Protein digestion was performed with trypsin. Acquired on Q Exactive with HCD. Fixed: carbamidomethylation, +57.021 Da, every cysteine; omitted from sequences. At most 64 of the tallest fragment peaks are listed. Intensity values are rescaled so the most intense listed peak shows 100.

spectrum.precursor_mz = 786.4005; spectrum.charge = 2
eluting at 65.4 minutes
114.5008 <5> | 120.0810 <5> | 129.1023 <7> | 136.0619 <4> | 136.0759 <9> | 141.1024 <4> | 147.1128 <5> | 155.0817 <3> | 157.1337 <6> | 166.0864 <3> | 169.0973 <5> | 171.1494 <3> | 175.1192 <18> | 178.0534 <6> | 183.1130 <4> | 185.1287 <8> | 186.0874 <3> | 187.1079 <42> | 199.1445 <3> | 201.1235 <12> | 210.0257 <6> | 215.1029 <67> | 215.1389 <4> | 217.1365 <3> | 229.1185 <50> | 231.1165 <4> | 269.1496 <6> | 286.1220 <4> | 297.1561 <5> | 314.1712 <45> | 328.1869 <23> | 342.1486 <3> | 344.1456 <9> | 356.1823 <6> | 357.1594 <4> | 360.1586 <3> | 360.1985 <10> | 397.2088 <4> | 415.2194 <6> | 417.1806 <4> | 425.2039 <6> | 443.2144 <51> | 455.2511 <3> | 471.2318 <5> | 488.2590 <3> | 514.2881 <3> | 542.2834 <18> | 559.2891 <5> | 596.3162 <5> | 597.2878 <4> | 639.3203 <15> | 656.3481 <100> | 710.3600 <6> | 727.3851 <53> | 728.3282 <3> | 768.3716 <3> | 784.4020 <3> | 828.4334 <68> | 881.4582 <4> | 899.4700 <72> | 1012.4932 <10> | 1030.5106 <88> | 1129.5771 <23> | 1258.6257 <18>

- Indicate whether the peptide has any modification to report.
  The answer is no.

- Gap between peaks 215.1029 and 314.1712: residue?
  With a residue mass of 99.0684, valine (V) matches the gap of 99.0683.

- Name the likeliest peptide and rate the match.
  DVVEVMATAPAQGQR
How sure: 99%
Not ruled out: -

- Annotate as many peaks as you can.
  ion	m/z
internal AP-28	141.1024
internal AP	169.0973
internal VV-28	171.1494
y1	175.1192
internal QG	186.0874
a2	187.1079
internal VV	199.1445
internal VE-28	201.1235
b2	215.1029
internal VE	229.1185
internal VM	231.1165
internal PAQ	297.1561
b3	314.1712
internal VVE	328.1869
internal EVM-18	342.1486
internal EVM	360.1586
y3	360.1985
a4	415.2194
b4-18	425.2039
b4	443.2144
y4-17	471.2318
y4	488.2590
a5	514.2881
b5	542.2834
y6-17	639.3203
y6	656.3481
y7-17	710.3600
y7	727.3851
y8	828.4334
y9-18	881.4582
y9	899.4700
y10-18	1012.4932
y10	1030.5106
y11	1129.5771
y12	1258.6257

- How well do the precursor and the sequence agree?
  theoretical_mz=786.3959; error=+5.8 ppm.

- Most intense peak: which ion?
  At m/z 656.3481 the ion is y6, which denotes the last 6 residues (PAQGQR), charge 1+.

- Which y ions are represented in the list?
  y1, y3, y4, y6, y7, y8, y9, y10, y11 and y12.